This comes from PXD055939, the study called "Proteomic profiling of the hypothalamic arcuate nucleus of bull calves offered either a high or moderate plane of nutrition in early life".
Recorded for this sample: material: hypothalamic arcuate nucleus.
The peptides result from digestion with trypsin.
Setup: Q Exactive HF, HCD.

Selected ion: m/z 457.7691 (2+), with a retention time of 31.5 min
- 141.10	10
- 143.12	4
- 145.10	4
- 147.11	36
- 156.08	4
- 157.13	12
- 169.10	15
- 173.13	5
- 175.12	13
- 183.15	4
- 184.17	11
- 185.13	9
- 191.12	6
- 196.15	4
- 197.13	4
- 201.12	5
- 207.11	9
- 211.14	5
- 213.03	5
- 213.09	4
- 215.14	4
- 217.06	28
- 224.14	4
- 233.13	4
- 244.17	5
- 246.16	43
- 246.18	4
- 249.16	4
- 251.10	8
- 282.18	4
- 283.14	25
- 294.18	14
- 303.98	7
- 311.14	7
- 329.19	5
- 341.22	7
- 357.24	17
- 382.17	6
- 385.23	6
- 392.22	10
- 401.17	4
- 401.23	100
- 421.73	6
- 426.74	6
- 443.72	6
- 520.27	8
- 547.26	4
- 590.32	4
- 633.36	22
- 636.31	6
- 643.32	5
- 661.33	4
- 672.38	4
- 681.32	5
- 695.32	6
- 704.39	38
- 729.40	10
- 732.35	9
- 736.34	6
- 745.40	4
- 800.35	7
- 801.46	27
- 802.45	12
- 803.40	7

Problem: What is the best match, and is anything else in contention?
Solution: IPALQGSTK
Certainty: almost certain, 99%
Other possibilities: none found

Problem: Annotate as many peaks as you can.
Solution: y1 at 147.11, a2 at 183.15, b2 at 211.14, b3 at 282.18, y4 at 392.22, y8²⁺ at 401.23, y5 at 520.27, y6 at 633.36, y7 at 704.39

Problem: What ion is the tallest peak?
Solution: m/z 401.23 is due to y8²⁺, that is, the last 8 residues (PALQGSTK), charge 2+.

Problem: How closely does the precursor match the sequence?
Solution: The calculated m/z comes out at 457.7689, for an error of +0.4 ppm.